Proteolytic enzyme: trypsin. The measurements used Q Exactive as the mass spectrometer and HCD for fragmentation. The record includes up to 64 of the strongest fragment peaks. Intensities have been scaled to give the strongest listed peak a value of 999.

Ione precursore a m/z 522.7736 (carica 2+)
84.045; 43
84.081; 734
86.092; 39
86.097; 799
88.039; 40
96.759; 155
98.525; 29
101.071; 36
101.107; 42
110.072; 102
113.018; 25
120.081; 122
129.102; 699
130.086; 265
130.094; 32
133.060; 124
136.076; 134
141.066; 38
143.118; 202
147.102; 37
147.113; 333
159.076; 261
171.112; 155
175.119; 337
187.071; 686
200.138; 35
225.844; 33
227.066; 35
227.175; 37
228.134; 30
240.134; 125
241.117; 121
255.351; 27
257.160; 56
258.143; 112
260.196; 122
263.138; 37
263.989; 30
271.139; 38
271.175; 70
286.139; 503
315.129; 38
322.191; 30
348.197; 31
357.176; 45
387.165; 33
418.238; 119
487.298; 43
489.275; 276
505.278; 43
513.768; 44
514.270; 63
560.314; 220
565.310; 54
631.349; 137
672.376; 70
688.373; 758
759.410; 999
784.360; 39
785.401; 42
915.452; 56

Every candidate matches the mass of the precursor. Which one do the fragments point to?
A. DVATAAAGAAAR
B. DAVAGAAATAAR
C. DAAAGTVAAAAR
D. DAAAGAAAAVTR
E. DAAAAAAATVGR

Answer B: DAVAGAAATAAR.

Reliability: 99%
Interpreted peaks: {"88.039": "a1", "143.118": "internal AV-CO", "159.076": "a2", "171.112": "internal AV", "175.119": "y1", "187.071": "b2", "228.134": "internal VAG", "258.143": "a3", "271.139": "internal AGAA", "286.139": "b3", "357.176": "b4", "418.238": "y4", "489.275": "y5", "513.768": "precursor-H2O²⁺", "560.314": "y6", "631.349": "y7", "688.373": "y8", "759.410": "y9"}